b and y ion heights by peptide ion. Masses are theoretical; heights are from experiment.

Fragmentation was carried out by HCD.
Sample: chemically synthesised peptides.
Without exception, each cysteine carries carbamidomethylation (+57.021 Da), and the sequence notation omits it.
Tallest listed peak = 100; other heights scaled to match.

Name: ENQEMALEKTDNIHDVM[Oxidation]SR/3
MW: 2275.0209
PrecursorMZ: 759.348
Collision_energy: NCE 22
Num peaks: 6
730.844 25 y12^2+
758.851 100 b13^2+
787.386 50 y13^2+
822.904 50 y14^2+
888.424 50 y15^2+
952.946 50 y16^2+

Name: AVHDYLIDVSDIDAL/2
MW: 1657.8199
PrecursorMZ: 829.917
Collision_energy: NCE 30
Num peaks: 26
132.102 18 y1
203.139 30 y2
308.172 12 b3
318.166 9 y3
406.719 2 b7^2+
423.199 18 b4
431.250 2 y4
464.232 30 b8^2+
513.766 18 b9^2+
546.277 2 y5
557.282 7 b10^2+
586.262 37 b5
614.796 7 b11^2+
633.309 3 y6
699.346 77 b6
728.851 2 b13^2+
764.370 3 b14^2+
794.399 2 y14^2+
812.430 66 b7
927.457 100 b8
1026.526 48 b9
1113.557 14 b10
1228.584 58 b11
1341.668 8 b12
1456.695 7 b13
1527.733 2 b14

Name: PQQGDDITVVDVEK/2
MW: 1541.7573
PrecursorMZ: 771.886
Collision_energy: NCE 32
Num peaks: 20
147.113 28 y1
226.119 100 b2
276.155 19 y2
354.177 25 b3
375.224 19 y3
490.251 32 y4
526.226 11 b5
589.319 33 y5
641.253 15 b6
688.388 14 y6
754.337 13 b7
789.435 30 y7
855.384 5 b8
902.519 13 y8
954.453 8 b9
1017.546 8 y9
1132.573 6 y10
1168.548 9 b11
1189.595 33 y11
1317.653 21 y12

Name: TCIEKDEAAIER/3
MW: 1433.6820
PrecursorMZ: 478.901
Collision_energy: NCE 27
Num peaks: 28
175.119 7 y1
209.126 4 y3^2+
244.645 4 y4^2+
262.086 41 b2
280.164 2 y5^2+
304.162 17 y2
374.171 4 b6^2+
375.170 5 b3
417.246 33 y3
438.692 5 b7^2+
466.246 33 y8^2+
474.211 7 b8^2+
488.283 47 y4
504.212 4 b4
509.729 2 b9^2+
530.767 28 y9^2+
559.320 25 y5
587.309 100 y10^2+
632.307 3 b5
667.324 40 y11^2+
688.362 10 y6
747.334 3 b6
803.389 19 y7
876.377 5 b7
931.484 8 y8
947.414 4 b8
1018.451 2 b9
1060.527 4 y9

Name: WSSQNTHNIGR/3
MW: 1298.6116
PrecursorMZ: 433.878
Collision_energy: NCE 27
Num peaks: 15
175.119 6 y1
232.140 15 y2
274.119 5 b2
298.667 10 y5^2+
345.224 12 y3
349.191 7 y6^2+
406.212 15 y7^2+
459.267 37 y4
470.241 13 y8^2+
513.757 55 y9^2+
557.273 100 y10^2+
596.326 26 y5
697.374 14 y6
811.417 19 y7
939.476 3 y8

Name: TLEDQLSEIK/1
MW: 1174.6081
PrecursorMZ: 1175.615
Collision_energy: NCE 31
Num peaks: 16
215.139 7 b2
260.197 13 y2
344.182 13 b3
389.239 11 y3
459.209 13 b4
476.271 100 y4
587.267 43 b5
589.356 52 y5
700.351 68 b6
717.414 88 y6
787.383 30 b7
832.441 44 y7
916.426 81 b8
961.484 28 y8
1029.510 55 b9
1074.568 4 y9

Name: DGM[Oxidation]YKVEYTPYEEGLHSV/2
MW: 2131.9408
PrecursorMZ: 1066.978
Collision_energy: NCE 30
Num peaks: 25
320.091 99 b3
342.177 96 y3
455.261 6 y4
483.154 26 b4
512.283 27 y5
611.249 9 b5
641.325 26 y6
710.318 60 b6
746.819 5 b12^2+
770.368 16 y7
825.904 18 y14^2+
839.360 28 b7
907.436 14 y15^2+
933.431 13 y8
964.922 38 b16^2+
980.953 6 y16^2+
1002.424 21 b8
1008.438 24 b17^2+
1009.464 28 y17^2+
1030.484 100 y9
1103.471 29 b9
1131.532 45 y10
1294.595 28 y11
1423.638 32 y12
1522.706 19 y13

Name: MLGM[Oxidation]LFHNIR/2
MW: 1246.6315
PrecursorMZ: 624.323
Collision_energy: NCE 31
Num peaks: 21
175.119 21 y1
245.132 21 b2
288.203 11 y2
302.153 23 b3
343.690 8 y5^2+
400.232 12 y6^2+
402.246 31 y3
449.189 15 b4
473.750 11 y7^2+
502.261 54 y8^2+
539.305 80 y4
558.803 27 y9^2+
562.273 6 b5
686.373 100 y5
799.457 75 y6
846.400 5 b7
946.493 5 y7
960.443 4 b8
1003.514 44 y8
1073.527 4 b9
1116.598 5 y9

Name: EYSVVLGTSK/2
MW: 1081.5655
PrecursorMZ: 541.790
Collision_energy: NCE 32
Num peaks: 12
147.113 5 y1
234.145 15 y2
293.113 11 b2
302.687 3 y6^2+
335.193 10 y3
380.145 3 b3
392.214 48 y4
505.298 66 y5
604.366 100 y6
703.435 22 y7
790.467 62 y8
953.530 3 y9